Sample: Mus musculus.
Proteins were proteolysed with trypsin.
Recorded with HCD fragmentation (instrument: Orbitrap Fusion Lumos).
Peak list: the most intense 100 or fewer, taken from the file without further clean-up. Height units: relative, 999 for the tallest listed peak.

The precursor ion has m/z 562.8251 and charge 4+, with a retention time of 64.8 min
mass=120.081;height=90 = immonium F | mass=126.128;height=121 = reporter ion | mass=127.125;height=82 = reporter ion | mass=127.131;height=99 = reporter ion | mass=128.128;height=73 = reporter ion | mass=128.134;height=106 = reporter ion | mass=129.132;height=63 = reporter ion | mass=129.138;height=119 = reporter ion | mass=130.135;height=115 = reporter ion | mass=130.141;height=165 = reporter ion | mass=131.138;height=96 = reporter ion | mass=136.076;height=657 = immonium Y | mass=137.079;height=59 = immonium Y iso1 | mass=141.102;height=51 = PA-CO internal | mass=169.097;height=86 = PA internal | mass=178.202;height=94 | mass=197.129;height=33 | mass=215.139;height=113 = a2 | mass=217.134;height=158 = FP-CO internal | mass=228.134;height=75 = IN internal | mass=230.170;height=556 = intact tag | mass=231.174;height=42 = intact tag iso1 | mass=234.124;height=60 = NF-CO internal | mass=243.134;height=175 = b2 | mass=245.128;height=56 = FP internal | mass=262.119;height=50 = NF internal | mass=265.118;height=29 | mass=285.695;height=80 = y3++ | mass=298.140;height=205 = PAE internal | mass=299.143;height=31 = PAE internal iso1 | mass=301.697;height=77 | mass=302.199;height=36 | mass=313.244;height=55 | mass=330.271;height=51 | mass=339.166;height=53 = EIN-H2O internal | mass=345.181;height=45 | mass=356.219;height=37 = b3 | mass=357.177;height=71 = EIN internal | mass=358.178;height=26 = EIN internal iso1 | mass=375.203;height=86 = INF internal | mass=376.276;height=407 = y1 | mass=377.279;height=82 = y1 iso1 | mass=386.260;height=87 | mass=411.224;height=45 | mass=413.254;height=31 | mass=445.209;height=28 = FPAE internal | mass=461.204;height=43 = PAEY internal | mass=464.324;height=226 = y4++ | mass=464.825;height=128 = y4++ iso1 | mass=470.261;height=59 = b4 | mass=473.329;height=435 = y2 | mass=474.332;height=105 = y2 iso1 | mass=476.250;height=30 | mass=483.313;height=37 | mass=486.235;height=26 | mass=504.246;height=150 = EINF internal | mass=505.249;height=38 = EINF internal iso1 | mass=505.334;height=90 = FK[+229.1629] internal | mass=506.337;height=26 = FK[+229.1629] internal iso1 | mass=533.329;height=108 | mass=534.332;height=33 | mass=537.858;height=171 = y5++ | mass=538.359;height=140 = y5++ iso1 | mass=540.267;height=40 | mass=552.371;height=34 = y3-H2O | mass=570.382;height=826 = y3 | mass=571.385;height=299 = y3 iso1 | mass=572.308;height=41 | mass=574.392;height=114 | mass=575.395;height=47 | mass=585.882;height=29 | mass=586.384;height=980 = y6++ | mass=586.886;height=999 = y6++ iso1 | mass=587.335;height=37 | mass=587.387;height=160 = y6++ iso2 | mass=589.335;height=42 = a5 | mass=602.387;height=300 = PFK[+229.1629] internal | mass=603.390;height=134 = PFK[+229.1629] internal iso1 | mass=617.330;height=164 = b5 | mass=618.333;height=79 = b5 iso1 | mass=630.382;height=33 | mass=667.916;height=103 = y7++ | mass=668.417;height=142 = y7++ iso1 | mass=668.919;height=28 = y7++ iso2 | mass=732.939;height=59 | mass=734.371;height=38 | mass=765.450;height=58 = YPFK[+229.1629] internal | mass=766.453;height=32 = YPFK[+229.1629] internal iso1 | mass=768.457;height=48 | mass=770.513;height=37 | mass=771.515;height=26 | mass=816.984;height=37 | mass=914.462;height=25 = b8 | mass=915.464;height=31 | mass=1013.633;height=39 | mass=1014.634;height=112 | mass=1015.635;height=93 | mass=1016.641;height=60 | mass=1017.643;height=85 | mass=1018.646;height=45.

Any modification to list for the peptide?
Yes, it bears a TMT 6/10/11-plex tag on K12 and a TMT 6/10/11-plex tag on K15.

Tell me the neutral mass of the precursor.
2247.271 Da, from (m/z − 1.00728) × 4.

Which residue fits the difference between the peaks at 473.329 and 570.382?
Here the gap is 97.053, a match for proline (P) with its residue mass of 97.053.

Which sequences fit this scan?
* IEINFPAEYPFK[+229.1629]PPK[+229.1629] (confidence 0.99)

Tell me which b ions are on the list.
b2, b3, b4, b5 and b8.